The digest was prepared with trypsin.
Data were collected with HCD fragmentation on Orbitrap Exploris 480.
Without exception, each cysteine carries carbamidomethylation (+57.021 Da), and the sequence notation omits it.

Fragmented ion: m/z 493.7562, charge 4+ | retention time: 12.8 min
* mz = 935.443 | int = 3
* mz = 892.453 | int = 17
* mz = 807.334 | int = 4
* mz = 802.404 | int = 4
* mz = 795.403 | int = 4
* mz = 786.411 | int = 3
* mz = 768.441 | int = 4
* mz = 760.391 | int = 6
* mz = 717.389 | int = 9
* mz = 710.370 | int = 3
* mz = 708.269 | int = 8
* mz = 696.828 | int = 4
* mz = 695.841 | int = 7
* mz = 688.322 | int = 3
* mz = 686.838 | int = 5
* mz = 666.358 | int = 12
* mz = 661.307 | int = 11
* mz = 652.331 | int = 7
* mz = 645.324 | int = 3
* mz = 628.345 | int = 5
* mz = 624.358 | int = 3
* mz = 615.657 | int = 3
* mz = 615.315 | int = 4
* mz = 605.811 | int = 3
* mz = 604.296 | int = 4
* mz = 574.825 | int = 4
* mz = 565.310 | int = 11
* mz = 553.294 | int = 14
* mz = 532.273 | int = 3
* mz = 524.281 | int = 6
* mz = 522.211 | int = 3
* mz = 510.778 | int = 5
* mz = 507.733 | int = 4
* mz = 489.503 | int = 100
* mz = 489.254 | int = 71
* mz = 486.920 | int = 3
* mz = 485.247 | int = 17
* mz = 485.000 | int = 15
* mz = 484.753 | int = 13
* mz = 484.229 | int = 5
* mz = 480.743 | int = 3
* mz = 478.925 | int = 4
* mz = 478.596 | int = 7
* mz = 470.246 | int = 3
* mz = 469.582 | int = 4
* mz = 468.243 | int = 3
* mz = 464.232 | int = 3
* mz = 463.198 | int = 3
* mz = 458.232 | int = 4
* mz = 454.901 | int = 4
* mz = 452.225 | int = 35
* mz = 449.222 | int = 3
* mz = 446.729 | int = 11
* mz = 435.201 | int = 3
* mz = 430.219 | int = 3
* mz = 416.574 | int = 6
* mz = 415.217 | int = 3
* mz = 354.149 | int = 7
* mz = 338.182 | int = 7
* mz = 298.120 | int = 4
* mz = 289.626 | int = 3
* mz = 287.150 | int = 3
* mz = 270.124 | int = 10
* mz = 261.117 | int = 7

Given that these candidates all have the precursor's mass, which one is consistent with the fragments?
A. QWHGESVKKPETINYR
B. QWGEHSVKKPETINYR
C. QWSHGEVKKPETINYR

C, peptide QWSHGEVKKPETINYR. Matched b and y ions per candidate: 13 for A, 13 for B and 17 for C.

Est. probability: 99%
Assigned peaks:
261.12 b4-H2O++
270.12 b4++
287.15 a2+
289.63 b5-H2O++
298.12 b2-NH3+
338.18 y2+
354.15 b6-H2O++
416.57 y10+++
435.20 y3-NH3+
446.73 y7++
452.23 y3+
478.60 y12+++
489.25 precursor-H2O++++
489.50 precursor-NH3++++
510.78 y8++
522.21 b4-NH3+
524.28 y13+++
532.27 b9-NH3++
553.29 y14+++
565.31 y4+
574.83 y9++
615.32 y15+++
624.36 y10++
645.32 b11-NH3++
666.36 y5+
695.84 b12-NH3++
708.27 b6-NH3+
717.39 y12++
795.40 y6+
807.33 b7-NH3+
892.45 y7+
935.44 b8-NH3+